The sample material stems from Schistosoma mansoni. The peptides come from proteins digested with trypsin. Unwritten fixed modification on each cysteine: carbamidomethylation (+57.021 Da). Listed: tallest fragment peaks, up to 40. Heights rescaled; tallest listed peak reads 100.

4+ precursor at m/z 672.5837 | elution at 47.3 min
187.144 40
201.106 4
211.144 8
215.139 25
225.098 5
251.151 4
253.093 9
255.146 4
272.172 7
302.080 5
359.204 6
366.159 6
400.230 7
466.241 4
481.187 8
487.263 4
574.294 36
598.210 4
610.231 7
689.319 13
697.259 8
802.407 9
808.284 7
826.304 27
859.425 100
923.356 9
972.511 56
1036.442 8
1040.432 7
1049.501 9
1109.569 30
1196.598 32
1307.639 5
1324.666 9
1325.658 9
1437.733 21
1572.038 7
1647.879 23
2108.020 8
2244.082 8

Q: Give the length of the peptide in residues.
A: 24 residues.

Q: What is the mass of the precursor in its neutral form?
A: 2686.306 Da, obtained as 4 × (m/z − 1.00728).

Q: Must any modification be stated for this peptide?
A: No, none.

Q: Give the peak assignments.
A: 187.144 a2; 211.144 internal PI; 215.139 b2; 225.098 internal SH; 251.151 internal HL; 253.093 internal HD; 255.146 y2-NH3; 272.172 y2; 359.204 y3; 366.159 internal PMH; 466.241 internal LQSH; 481.187 internal PMHD; 487.263 y4; 574.294 y5; 610.231 internal PMHDE; 689.319 y6; 697.259 internal PMHDES; 802.407 y7; 859.425 y8; 972.511 y9; 1040.432 b9; 1109.569 y10; 1196.598 y11; 1307.639 y12-NH3; 1324.666 y12; 1325.658 y12 iso1; 1437.733 y13; 1647.879 y15; 2108.020 y19

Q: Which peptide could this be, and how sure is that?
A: ITPMHDESEPILQSHLGLDSQSPR
Chance of being right: 0.99

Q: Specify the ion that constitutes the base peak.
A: m/z 859.425: y8, the last 8 residues (GLDSQSPR), charge 1+.